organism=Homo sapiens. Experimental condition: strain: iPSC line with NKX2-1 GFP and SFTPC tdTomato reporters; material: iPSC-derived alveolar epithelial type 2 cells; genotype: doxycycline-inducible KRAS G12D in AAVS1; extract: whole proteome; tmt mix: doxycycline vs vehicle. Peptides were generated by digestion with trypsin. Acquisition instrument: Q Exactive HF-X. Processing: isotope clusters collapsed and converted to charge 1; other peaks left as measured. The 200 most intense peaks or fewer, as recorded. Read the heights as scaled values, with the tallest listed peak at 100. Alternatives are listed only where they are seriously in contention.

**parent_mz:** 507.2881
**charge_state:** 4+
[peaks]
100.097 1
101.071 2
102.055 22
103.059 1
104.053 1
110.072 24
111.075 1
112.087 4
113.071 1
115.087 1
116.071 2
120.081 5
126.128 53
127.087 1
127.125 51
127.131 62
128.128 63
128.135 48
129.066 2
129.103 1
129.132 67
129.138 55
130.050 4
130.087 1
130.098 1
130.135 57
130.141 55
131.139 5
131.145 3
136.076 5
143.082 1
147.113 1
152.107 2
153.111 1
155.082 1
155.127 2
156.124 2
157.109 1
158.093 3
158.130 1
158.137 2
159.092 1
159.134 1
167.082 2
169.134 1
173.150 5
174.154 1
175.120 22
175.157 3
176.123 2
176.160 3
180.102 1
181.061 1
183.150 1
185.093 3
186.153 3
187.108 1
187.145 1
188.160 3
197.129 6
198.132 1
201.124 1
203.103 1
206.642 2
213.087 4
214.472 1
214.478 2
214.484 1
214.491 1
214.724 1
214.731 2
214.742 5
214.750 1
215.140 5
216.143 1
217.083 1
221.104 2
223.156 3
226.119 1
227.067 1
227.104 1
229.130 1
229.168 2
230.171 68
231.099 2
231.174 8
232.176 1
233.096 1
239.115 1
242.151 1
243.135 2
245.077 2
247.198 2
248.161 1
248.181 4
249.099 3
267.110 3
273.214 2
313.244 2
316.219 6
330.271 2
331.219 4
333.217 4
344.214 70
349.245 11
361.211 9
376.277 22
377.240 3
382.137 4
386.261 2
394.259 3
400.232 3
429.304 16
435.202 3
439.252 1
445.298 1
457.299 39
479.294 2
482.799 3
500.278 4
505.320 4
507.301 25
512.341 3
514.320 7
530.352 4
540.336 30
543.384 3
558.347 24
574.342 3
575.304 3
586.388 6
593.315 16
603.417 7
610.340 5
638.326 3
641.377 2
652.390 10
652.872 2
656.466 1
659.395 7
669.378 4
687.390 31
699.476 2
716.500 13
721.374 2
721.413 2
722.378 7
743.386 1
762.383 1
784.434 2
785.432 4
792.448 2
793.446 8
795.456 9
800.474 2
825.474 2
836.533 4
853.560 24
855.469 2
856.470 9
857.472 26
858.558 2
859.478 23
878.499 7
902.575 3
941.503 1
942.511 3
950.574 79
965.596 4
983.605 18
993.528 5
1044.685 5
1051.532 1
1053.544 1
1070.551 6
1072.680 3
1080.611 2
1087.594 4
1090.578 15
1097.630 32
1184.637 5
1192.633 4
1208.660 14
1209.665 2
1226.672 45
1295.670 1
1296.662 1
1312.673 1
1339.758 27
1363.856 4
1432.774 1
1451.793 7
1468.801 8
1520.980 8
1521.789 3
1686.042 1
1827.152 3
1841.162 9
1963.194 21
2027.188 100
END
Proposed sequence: [TMT6plex]-NLTELEDEHLAK[TMT6plex]R 99%
PTMs: a TMT 6/10/11-plex tag on the N-terminus and a TMT 6/10/11-plex tag on K12; Elemental formula: C82[13C]8H150N22[15N]2O28; Calculated mass: 2025.1260 Da; Error: -1.4 ppm; Backbone bonds with an ion: 10 of 12; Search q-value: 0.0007; From protein: Nuclear valosin-containing protein-like (NVL, O15381); Residues: 74-86; Organism: Homo sapiens; Order taken from the database: D7-E8, A11-K12
Fragment matches:
- y(1), 175.120
- y(3), 603.417
- y(4), 716.500
- y(5), 853.560
- y(7), 1097.630
- y(8), 1226.672
- y(9), 1339.758
- y(10), 1468.801
- y(11)(2+), 785.432
- b(1), 344.214
- b(2), 457.299
- b(3), 558.347
- b(4), 687.390
- b(5), 800.474
- y(1)-H2O, 157.109
- y(1)-NH3, 158.093
- y(3)-NH3, 586.388
- y(4)-NH3, 699.476
- y(5)-NH3, 836.533
- y(6)-H2O(2+), 482.799
- y(7)-NH3, 1080.611
- y(8)-H2O, 1208.660
- b(3)-H2O, 540.336
- b(4)-H2O, 669.378
- a(1), 316.219
- a(2), 429.304
- a(3), 530.352
- a(4), 659.395
- LT-CO internal, 187.145
- LT-H2O internal, 197.129
- TE-CO internal, 203.103
- TE-H2O internal, 213.087
- LT internal, 215.140
- ED-CO internal, 217.083
- ED-H2O internal, 227.067
- TE internal, 231.099
- EH-CO internal, 239.115
- EL internal, 243.135
- ED internal, 245.077
- EH-H2O internal, 249.099
- EH internal, 267.110
- DEH internal, 382.137
- imm(E), 102.055
- imm(H), 110.072
- imm(R-NH3), 112.087
- tag ion, 230.171
- reporter, 126.128
- reporter, 127.125
- reporter, 127.131
- reporter, 128.128
- reporter, 128.135
- reporter, 129.132
- reporter, 129.138
- reporter, 130.135
- reporter, 130.141
- reporter, 131.139
- reporter, 131.145
- imm(E) iso1, 103.059
- imm(H) iso1, 111.075
- y(1) iso1, 176.123
- LT-H2O internal iso1, 198.132
- LT internal iso1, 216.143
- tag ion iso1, 231.174
- tag ion iso2, 232.176
- y(8)-H2O iso1, 1209.665